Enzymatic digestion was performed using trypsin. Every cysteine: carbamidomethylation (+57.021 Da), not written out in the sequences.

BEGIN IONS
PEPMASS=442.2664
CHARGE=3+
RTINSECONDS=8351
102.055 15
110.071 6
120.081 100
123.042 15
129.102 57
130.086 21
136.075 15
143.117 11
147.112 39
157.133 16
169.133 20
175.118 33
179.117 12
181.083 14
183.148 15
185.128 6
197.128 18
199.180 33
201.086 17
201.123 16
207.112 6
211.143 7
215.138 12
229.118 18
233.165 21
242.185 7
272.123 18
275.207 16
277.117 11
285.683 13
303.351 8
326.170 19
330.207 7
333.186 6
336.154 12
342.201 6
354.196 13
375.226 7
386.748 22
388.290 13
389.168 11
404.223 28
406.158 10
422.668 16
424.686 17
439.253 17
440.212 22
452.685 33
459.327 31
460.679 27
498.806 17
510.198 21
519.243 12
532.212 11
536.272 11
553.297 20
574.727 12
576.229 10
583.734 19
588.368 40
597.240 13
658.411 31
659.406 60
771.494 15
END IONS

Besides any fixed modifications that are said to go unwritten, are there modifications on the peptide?
The answer is no.

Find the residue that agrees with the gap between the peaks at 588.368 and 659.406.
Spacing 71.038 -> alanine (A), residue mass 71.037.

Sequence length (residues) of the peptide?
Length: 12 residues.

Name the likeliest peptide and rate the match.
NPVELIAEALKK (prob. 99%)

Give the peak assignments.
* 102.055 = imm(E)
* 129.102 = y1-H2O
* 130.086 = y1-NH3
* 147.112 = y1
* 272.123 = int(AEA)
* 275.207 = y2
* 285.683 = y5-H2O^2
* 326.170 = int(PVE)
* 330.207 = y6^2
* 342.201 = int(VEL)
* 386.748 = y7^2
* 388.290 = y3
* 439.253 = int(PVEL)
* 440.212 = b4
* 459.327 = y4
* 498.806 = y9-H2O^2
* 536.272 = b5-NH3
* 553.297 = b5
* 588.368 = y5
* 659.406 = y6

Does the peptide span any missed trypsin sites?
1, C-terminal to K11.

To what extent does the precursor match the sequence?
The error is +0.9 ppm relative to the theoretical m/z of 442.2660.

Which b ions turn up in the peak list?
b4 and b5.

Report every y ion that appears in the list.
y1, y2, y3, y4, y5, y6 and y7.